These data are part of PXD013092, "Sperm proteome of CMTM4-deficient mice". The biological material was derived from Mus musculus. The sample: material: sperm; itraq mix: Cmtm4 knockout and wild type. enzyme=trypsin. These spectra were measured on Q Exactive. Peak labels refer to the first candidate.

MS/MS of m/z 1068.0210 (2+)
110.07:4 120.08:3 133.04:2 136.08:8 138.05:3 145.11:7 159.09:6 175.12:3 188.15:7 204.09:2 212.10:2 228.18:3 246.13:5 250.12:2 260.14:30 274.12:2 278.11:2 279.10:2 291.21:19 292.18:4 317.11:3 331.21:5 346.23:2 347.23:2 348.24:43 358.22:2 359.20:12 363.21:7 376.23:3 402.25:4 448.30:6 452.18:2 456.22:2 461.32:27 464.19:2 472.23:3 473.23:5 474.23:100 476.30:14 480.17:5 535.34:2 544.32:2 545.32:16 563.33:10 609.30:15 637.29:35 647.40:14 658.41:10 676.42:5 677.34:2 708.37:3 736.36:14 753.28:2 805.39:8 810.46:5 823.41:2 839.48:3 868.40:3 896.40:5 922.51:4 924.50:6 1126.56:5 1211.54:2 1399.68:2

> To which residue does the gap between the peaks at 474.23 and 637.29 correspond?
The difference is 163.06, which corresponds to tyrosine (Y), residue mass 163.06.

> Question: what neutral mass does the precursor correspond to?
It is 2134.027 Da, since (m/z − 1.00728) × 2 gives that value.

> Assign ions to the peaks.
ion	m/z
imm C(cam)	133.04
imm Y	136.08
tag ion	145.11
imm W	159.09
internal-C[Carbamidomethyl]I-CO	246.13
internal-NY-CO	250.12
b1	260.14
internal-C[Carbamidomethyl]I	274.12
internal-NY	278.11
internal-DY	279.10
y1	291.21
internal-SDN	317.11
a2	331.21
y2	348.24
b2	359.20
b3-H2O	456.22
y3	461.32
internal-NYW	464.19
b3	474.23
internal-SDNY	480.17
a4	609.30
b4	637.29
y4	647.40
a5	708.37
b5	736.36
y5	810.46
a6	868.40
b6	896.40
y6	924.50
y8	1126.56
b9	1211.54
y10	1399.68

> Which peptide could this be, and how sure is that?
[iTRAQ4plex]-DVDYVC[Carbamidomethyl]ISDNYWLGK[iTRAQ4plex] [0.99]

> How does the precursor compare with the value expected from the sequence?
From the calculated m/z, 1068.0215, an error of -0.5 ppm follows.

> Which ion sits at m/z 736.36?
The ion b5 gives the peak at m/z 736.36; it corresponds to the first 5 residues (DVDYV), charge 1+.